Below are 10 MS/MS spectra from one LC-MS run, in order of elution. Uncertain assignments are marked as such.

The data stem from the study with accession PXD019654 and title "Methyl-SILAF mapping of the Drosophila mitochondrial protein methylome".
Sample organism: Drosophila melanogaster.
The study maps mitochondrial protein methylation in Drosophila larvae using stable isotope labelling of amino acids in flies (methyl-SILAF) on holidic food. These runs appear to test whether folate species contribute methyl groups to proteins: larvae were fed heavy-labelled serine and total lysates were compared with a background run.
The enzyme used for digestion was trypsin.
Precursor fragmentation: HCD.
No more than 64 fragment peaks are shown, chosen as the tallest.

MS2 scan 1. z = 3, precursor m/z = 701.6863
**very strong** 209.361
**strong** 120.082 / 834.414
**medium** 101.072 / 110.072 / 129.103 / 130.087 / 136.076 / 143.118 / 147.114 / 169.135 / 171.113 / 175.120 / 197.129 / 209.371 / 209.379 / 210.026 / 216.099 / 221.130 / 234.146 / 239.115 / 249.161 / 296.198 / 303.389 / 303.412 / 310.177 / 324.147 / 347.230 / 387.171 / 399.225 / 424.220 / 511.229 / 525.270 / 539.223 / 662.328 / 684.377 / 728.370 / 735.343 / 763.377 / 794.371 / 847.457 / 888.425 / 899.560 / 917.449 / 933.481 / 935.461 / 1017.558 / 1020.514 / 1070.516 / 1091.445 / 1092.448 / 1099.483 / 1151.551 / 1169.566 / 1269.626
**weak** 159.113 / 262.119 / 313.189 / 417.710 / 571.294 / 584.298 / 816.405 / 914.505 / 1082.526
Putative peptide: GSQEHPVVTFSVATHTNYK isolated at M+1 (99%)
Order not fixed by the main ion series: G1-H5, P6-V7, V12-A13
Ion assignments: y1 = 147.114 | y2 = 310.177 | y3 = 424.220 | y4 = 525.270 | y5 = 662.328 | y6 = 763.377 | y8 = 933.481 | y9 = 1020.514 | y10^2+ = 584.298 | b5 = 539.223 | b7 = 735.343 | b8 = 834.414 | b8^2+ = 417.710 | b9 = 935.461 | b10 = 1082.526 | b11 = 1169.566 | y1-18 = 129.103 | y1-17 = 130.087 | b8-18 = 816.405 | b9-18 = 917.449 | b11-18 = 1151.551 | b17-17^2+ = 888.425 | a5 = 511.229 | VA-28 internal = 143.118 | PV-28 internal = 169.135 | VA internal = 171.113 | PV internal = 197.129 | SQ internal = 216.099 | TH internal = 239.115 | PVV internal = 296.198 | immonium Q = 101.072 | immonium H = 110.072 | immonium F = 120.082 | immonium Y = 136.076

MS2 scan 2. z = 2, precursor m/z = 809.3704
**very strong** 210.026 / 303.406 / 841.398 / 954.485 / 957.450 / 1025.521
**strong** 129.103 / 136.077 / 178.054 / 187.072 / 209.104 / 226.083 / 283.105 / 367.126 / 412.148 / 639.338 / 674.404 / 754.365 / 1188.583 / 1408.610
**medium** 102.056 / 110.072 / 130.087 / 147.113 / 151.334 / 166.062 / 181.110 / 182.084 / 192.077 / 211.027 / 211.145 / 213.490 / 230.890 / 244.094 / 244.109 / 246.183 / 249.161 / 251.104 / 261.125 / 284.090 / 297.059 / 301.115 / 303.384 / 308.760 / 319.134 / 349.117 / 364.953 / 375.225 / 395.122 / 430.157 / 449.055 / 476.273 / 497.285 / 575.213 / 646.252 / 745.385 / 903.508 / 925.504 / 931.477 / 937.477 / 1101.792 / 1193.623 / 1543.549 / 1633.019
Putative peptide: ENGEYALSN[Deamidated]YTEVK (99%)
Precursor error: +3.5 ppm
Order not fixed by the main ion series: E1-N2
Ion assignments: y1 = 147.113 | y2 = 246.183 | y3 = 375.225 | y4 = 476.273 | y5 = 639.338 | y6 = 754.365 | y7 = 841.398 | y8 = 954.485 | y9 = 1025.521 | y10 = 1188.583 | b2 = 244.094 | b3 = 301.115 | b4 = 430.157 | y1-18 = 129.103 | y1-17 = 130.087 | b2-18 = 226.083 | b3-18 = 283.105 | b3-17 = 284.090 | b4-18 = 412.148 | b5-18 = 575.213 | b6-18 = 646.252 | a1 = 102.056 | GE internal = 187.072 | immonium Y = 136.077

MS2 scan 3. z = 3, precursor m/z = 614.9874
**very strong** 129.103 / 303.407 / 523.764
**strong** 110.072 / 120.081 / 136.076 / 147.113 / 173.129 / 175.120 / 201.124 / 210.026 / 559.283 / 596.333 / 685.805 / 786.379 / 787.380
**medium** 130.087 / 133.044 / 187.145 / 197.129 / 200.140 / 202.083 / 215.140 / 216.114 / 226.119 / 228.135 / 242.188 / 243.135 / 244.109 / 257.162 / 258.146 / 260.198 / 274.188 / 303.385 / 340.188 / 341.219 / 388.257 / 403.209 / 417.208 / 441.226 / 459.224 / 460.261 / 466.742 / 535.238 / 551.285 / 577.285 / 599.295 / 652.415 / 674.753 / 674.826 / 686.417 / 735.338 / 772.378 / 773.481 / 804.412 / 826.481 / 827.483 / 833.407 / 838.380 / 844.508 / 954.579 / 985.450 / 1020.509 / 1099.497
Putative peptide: IC[Carbamidomethyl]NRLDHC[Carbamidomethyl]VSDVLIK isolated at M+1 (90%)
Order not fixed by the main ion series: I1-D6, H7-C8, V9-D11
Ion assignments: y1 = 147.113 | y2 = 260.198 | y3^2+ = 187.145 | y7 = 773.481 | b6 = 772.378 | b8^2+ = 535.238 | b11^2+ = 685.805 | b12^2+ = 735.338 | y1-18 = 129.103 | y1-17 = 130.087 | y2-18 = 242.188 | immonium H = 110.072 | immonium C(cam) = 133.044

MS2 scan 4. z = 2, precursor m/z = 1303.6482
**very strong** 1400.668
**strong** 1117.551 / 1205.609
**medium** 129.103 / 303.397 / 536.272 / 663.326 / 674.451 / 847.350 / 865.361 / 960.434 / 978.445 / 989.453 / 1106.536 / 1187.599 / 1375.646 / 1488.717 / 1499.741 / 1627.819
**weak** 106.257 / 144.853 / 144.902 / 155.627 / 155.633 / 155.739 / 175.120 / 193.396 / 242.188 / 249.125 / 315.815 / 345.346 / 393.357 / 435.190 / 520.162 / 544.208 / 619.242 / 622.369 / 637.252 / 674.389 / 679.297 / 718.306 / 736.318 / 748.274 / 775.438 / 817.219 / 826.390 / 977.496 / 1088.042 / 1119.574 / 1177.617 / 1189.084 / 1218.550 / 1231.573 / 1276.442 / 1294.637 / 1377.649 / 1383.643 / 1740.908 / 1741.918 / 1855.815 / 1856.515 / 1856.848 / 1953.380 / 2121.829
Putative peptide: VESDTFGELKVPADKYYGAQTMR isolated at M+1 (99%)
Order not fixed by the main ion series: V1-E2, S3-F6, P12-D14, G18-M22
Ion assignments: y1 = 175.120 | y6 = 663.326 | y7 = 826.390 | y8 = 989.453 | y9 = 1117.551 | y12 = 1400.668 | y13 = 1499.741 | y14 = 1627.819 | y15 = 1740.908 | y21^2+ = 1189.084 | b6 = 679.297 | b7 = 736.318 | b8 = 865.361 | b9 = 978.445 | b10 = 1106.536 | b11 = 1205.609 | b14 = 1488.717 | y12-17 = 1383.643 | b7-18 = 718.306 | b8-18 = 847.350 | b9-18 = 960.434 | b11-18 = 1187.599 | a11 = 1177.617 | prec-17^2+ = 1294.637 | LK internal = 242.188 | TF internal = 249.125 | TFGE internal = 435.190 | y15 13C = 1741.918

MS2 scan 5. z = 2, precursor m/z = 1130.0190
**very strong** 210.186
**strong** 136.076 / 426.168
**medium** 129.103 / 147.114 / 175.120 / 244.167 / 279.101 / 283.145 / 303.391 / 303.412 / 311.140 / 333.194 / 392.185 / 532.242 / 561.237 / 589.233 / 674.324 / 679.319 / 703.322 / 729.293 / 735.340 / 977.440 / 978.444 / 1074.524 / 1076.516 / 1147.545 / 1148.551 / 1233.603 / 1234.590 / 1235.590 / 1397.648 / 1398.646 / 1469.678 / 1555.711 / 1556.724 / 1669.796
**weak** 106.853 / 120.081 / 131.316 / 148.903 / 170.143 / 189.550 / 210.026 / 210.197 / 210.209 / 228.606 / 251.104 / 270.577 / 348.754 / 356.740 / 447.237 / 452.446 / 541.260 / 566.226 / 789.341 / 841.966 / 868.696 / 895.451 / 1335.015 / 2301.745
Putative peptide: YFDYLSAYSAVNQGHC[Carbamidomethyl]HPK isolated at M+2 (99%)
Order not fixed by the main ion series: Y1-F2, N12-Q13, G14-H15, C16-H17
Ion assignments: y1 = 147.114 | y2 = 244.167 | y4 = 541.260 | y6 = 735.340 | y8 = 977.440 | y9 = 1076.516 | y10 = 1147.545 | y11 = 1234.590 | y12 = 1397.648 | y14 = 1555.711 | b2 = 311.140 | b3 = 426.168 | b4 = 589.233 | b6 = 789.341 | y1-18 = 129.103 | a2 = 283.145 | a4 = 561.237 | DYL internal = 392.185 | immonium F = 120.081 | immonium Y = 136.076 | y8 13C = 978.444 | y10 13C = 1148.551 | y11 13C = 1235.590 | y12 13C = 1398.646 | y14 13C = 1556.724

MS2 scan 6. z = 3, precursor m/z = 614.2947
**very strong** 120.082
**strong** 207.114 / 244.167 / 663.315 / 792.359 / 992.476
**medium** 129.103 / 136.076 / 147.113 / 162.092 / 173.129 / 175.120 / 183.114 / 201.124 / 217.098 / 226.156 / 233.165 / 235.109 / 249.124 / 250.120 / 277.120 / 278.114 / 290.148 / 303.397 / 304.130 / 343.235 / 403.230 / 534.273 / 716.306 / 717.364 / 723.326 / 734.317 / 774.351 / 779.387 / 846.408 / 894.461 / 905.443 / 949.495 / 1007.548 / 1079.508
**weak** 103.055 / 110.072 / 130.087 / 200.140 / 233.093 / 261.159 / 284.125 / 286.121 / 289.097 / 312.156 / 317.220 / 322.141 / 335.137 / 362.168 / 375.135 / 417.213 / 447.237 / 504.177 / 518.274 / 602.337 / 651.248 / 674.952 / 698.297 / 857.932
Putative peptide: GSSTC[Carbamidomethyl]QLIFEDC[Carbamidomethyl]VVPK isolated at M+1 (90%)
Order not fixed by the main ion series: G1-L7, I8-F9, C12-V13
Ion assignments: y1 = 147.113 | y2 = 244.167 | y3 = 343.235 | y5 = 602.337 | y6 = 717.364 | y7 = 846.408 | b7 = 734.317 | y1-18 = 129.103 | y1-17 = 130.087 | y2-18 = 226.156 | b7-18 = 716.306 | DC[Carbamidomethyl]V internal = 375.135 | EDC[Carbamidomethyl]V internal = 504.177 | immonium F = 120.082

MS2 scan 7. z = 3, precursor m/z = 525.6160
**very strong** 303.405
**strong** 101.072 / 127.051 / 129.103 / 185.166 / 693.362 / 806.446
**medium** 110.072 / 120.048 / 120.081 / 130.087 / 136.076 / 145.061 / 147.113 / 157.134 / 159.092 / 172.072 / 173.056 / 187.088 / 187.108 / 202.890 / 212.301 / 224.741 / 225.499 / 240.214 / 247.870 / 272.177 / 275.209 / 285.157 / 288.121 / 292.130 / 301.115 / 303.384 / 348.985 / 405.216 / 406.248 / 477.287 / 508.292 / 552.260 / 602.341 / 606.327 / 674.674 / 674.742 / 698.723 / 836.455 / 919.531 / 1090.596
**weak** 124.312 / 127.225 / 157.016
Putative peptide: GDQAIGNLISEAMKK (99%)
Precursor error: +8.1 ppm
Order not fixed by the main ion series: G1-D2, G6-N7
Ion assignments: y1 = 147.113 | y2 = 275.209 | y3 = 406.248 | y4 = 477.287 | y5 = 606.327 | y6 = 693.362 | y7 = 806.446 | y8 = 919.531 | y10 = 1090.596 | y11^2+ = 602.341 | b2 = 173.056 | b3 = 301.115 | y1-18 = 129.103 | y1-17 = 130.087 | a2 = 145.061 | IGN internal = 285.157 | SEA internal = 288.121 | immonium Q = 101.072

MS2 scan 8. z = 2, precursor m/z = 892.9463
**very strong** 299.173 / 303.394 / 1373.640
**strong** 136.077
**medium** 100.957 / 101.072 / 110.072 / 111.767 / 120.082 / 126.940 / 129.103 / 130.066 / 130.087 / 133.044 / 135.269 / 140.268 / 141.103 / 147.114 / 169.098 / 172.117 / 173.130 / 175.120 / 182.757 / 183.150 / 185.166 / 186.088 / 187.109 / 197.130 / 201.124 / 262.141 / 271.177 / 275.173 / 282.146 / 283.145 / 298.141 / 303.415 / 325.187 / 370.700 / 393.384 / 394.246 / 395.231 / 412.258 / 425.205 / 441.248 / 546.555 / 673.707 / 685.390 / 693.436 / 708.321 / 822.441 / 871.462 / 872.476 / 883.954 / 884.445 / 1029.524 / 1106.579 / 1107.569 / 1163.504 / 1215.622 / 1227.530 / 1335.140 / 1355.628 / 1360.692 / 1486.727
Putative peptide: QGLLPLTFANPADYDK and a sodium ion in place of a proton (+21.982 Da), position not fixed by the fragments (40%)
Ion assignments: y1 = 147.114 | y2 = 262.141 | y3 = 425.205 | y10 = 1163.504 | y12 = 1373.640 | y13 = 1486.727 | b2 = 186.088 | b3 = 299.173 | b4 = 412.258 | b13 = 1360.692 | y1-18 = 129.103 | y1-17 = 130.087 | y12-18 = 1355.628 | b3-17 = 282.146 | b4-18 = 394.246 | b4-17 = 395.231 | a1 = 101.072 | a3 = 271.177 | PA-28 internal = 141.103 | PA internal = 169.098 | immonium F = 120.082 | immonium Y = 136.077

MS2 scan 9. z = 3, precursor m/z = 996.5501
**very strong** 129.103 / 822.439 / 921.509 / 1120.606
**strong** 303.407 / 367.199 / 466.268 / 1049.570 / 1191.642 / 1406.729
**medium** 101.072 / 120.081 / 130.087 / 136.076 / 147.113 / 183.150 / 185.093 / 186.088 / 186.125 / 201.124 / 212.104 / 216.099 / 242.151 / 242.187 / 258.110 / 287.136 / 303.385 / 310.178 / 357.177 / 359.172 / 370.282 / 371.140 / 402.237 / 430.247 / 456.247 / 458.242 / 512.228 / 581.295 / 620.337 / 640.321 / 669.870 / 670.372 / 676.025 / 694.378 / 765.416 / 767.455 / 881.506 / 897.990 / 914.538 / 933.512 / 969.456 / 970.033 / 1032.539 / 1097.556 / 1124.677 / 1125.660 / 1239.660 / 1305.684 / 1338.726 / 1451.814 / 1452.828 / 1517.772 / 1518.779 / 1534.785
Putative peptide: LKKPNWNPFNVLQTNAAQVGALDVGYK isolated at M+2 (90%)
Order not fixed by the main ion series: L1-K2, P4-W6, P8-N10
Ion assignments: y1 = 147.113 | y2 = 310.178 | y3 = 367.199 | y4 = 466.268 | y5 = 581.295 | y6 = 694.378 | y7 = 765.416 | y8 = 822.439 | y9 = 921.509 | y10 = 1049.570 | y11 = 1120.606 | y12 = 1191.642 | y13 = 1305.684 | y14 = 1406.729 | y15 = 1534.785 | b2 = 242.187 | b3 = 370.282 | b6 = 767.455 | b7 = 881.506 | b10 = 1239.660 | b10^2+ = 620.337 | b11 = 1338.726 | b11^2+ = 669.870 | b12 = 1451.814 | b15^2+ = 897.990 | b16^2+ = 933.512 | y1-18 = 129.103 | y1-17 = 130.087 | y10-17 = 1032.539 | y15-17 = 1517.772 | NA internal = 186.088 | PN internal = 212.104 | TN internal = 216.099 | LQ internal = 242.151 | TNA internal = 287.136 | GALD internal = 357.177 | NPF internal = 359.172 | PFNV internal = 458.242 | PNWN internal = 512.228 | immonium Q = 101.072 | immonium F = 120.081 | immonium Y = 136.076 | b11^2+ 13C = 670.372 | b12 13C = 1452.828 | y15-17 13C = 1518.779

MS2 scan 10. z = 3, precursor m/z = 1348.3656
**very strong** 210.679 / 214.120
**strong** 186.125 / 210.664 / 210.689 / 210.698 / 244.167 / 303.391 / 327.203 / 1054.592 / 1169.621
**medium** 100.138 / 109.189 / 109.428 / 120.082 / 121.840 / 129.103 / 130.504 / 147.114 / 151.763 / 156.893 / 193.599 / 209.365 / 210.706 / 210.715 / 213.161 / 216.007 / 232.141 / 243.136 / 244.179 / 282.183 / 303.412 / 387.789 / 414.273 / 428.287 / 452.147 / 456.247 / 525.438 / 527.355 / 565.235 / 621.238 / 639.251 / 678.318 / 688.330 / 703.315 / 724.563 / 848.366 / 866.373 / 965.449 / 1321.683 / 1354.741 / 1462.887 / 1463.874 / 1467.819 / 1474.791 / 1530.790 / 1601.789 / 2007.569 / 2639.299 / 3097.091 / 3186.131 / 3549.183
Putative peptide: NVIEC[Carbamidomethyl]SYVQSTVTEATFFSTPLVLGKN[Deamidated]GVQENLGLPK isolated at M+2 (90%)
Order not fixed by the main ion series: N1-V2, C5-S6, S10-V23, G25-K26, G28-N32, G34-L35
Ion assignments: y1 = 147.114 | y2 = 244.167 | y4 = 414.273 | y5 = 527.355 | y10 = 1054.592 | y11 = 1169.621 | y13 = 1354.741 | y14 = 1467.819 | y28^2+ = 1474.791 | b2 = 214.120 | b3 = 327.203 | b4 = 456.247 | b6 = 703.315 | b7 = 866.373 | b8 = 965.449 | y1-18 = 129.103 | b7-18 = 848.366 | a2 = 186.125 | immonium F = 120.082